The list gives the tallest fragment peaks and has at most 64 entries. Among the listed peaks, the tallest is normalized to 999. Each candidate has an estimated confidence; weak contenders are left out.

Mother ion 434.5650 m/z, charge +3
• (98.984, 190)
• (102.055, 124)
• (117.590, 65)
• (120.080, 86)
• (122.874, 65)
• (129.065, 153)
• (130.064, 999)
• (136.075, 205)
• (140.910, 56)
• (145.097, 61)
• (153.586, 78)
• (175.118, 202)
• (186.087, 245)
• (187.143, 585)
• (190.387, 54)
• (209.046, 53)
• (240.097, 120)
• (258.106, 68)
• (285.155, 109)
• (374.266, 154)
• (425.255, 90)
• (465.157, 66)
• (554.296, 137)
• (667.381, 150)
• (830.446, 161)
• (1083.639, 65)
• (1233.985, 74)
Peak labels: 175.118 [y1 +R]; 425.255 [y3 +HL]; 554.296 [y4 +E]; 667.381 [y5 +L]; 830.446 [y6 +Y]; 187.143 [a2]; 102.055 [imm(E)]; 136.075 [imm(Y)]
Interpretation: TLEQYLEHLR
Confidence in the match: 0.99
PTMs: none | Source protein: Aminopeptidase (NITMOv2_0271, A0A0K2G701) | Position in protein: 873-882 | Protein's organism: Nitrospira moscoviensis | Precursor neutral mass: 1300.673 Da | Order taken from the database: T1-Q4, H8-L9

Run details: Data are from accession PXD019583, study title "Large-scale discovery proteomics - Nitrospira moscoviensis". This sample is of Nitrospira moscoviensis origin. Sample conditions: run type: fraction series; strain: M-1; genome: NZ_CP011801.1; material: cells; medium: NOB mineral salts medium with nitrite; setting: membrane bioreactor, steady state; extract: soluble protein fraction, high pH reversed-phase fractionated; fraction: high pH fraction 5. Enzyme used for proteolysis: trypsin. The instrument used was Q Exactive.